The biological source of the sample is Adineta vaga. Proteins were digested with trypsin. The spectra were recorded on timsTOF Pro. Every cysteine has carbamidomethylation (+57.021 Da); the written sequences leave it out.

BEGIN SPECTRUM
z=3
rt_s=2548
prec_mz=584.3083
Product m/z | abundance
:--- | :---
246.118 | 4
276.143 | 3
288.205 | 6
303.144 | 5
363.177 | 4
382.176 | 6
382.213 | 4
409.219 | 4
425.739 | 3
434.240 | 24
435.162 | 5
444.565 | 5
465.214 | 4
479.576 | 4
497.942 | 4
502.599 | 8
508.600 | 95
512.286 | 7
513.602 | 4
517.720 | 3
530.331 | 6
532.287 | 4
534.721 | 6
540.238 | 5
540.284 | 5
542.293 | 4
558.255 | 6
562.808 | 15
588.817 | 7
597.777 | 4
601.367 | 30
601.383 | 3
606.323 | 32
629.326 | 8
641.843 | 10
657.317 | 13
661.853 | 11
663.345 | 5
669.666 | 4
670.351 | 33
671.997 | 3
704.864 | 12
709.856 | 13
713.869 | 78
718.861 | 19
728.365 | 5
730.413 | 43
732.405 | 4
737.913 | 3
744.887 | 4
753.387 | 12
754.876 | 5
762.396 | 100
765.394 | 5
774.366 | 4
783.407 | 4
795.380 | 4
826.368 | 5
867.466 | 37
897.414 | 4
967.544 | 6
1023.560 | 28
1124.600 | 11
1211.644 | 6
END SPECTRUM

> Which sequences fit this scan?
AGVPSGASTGVHEALELR, confident, 99%

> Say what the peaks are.
288.205 y2+ | 530.331 y4+ | 601.367 y5+ | 730.413 y6+ | 867.466 y7+ | 434.240 y7++ | 1023.560 y9+ | 512.286 y9++ | 1124.600 y10+ | 562.808 y10++ | 1211.644 y11+ | 606.323 y11++ | 641.843 y12++ | 670.351 y13++ | 713.869 y14++ | 762.396 y15++ | 508.600 y15+++ | 540.284 b7+ | 728.365 b9+ | 704.864 y14-H2O++ | 753.387 y15-H2O++